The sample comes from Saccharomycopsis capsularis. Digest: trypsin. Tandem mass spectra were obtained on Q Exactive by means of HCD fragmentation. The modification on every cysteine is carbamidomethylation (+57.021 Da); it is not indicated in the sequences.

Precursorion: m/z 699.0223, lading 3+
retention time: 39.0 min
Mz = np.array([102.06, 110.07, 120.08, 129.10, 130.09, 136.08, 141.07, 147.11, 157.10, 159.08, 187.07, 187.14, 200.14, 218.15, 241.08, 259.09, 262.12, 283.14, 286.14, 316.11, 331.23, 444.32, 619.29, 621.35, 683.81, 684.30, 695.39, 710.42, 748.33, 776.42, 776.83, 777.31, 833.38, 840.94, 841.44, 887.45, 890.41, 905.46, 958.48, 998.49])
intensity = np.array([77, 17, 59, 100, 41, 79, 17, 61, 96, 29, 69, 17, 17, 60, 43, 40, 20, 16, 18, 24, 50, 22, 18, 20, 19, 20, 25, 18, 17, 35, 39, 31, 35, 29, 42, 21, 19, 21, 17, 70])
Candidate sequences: unidentified